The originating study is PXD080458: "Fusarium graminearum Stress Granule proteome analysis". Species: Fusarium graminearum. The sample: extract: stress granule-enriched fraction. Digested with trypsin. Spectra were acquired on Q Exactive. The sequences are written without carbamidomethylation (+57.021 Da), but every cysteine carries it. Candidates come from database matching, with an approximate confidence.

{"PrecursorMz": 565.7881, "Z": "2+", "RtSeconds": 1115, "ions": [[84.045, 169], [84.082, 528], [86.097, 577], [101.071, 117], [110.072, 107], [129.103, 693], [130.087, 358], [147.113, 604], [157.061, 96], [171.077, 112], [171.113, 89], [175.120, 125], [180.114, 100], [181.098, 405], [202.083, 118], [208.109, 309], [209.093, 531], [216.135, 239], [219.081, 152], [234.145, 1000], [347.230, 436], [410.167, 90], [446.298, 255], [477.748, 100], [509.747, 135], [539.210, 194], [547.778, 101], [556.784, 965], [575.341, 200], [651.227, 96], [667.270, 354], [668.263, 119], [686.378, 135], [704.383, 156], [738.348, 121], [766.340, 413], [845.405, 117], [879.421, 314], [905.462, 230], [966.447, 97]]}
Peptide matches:
1. QPSNEEVLSK, probability 99%
Mods: none | Precursor mass error: +0.1 ppm | Bonds covered: 7 of 9 | Protein's organism: Gibberella zeae | Measured neutral mass: 1129.562 Da
Fragment annotation:
84.045 → E-H2O immonium
84.082 → K-NH3 immonium
86.097 → L/I immonium
101.071 → a1
129.103 → y1-H2O
130.087 → y1-NH3
147.113 → y1
202.083 → internal SN
208.109 → b2-H2O
209.093 → b2-NH3
216.135 → y2-H2O
234.145 → y2
347.230 → y3
410.167 → b4-NH3
446.298 → y4
539.210 → b5-NH3
556.784 → precursor-H2O++
575.341 → y5
667.270 → b6-H2O
686.378 → y6-H2O
704.383 → y6
766.340 → b7-H2O
879.421 → b8-H2O
905.462 → y8
966.447 → b9-H2O